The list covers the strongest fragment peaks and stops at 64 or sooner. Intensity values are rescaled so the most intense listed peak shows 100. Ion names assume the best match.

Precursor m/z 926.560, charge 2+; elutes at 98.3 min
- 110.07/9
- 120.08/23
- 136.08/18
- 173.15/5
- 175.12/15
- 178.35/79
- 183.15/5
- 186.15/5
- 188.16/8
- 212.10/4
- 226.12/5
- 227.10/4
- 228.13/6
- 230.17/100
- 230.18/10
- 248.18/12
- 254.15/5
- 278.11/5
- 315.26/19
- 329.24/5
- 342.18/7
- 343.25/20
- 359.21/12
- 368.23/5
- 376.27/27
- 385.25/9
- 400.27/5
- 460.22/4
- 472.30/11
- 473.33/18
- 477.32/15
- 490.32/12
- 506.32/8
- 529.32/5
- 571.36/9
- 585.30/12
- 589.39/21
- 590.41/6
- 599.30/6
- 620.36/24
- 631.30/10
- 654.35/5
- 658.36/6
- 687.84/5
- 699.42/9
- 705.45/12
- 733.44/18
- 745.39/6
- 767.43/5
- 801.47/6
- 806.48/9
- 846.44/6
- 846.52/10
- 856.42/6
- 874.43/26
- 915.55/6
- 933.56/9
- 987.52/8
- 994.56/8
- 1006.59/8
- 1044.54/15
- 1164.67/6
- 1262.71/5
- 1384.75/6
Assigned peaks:
ion	m/z
y1 +K(tmt)	376.27
y2 +T	477.32
y3 +I	590.41
y5 +SE	806.48
y7 +SL	1006.59
b1 +(tmt)-I	343.25
b2 +Y	506.32
b4 +GG	620.36
b5 +I	733.44
b6 +L	846.52
b7 +S	933.56
b10 +LSE	1262.71
b7-H2O	915.55
a1	315.26
a5	705.45
internal GGI	228.13
internal YGG	278.11
Y immonium	136.08
cleaved tag	230.17
Top hit: (tmt)-IYGGILSLSEITK(tmt) (prob. 99%)
Matched intensity: 41%
Bond coverage: 10 of 12
Protein match: Plasma kallikrein (Klkb1, P26262)

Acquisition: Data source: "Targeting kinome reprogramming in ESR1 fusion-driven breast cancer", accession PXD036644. The study covers Homo sapiens and Mus musculus. Experimental condition: material: patient-derived xenograft tumor; clinical group: ER-positive breast cancer; fraction: 04. Digestion was done with trypsin. These are HCD spectra acquired on LTQ Orbitrap.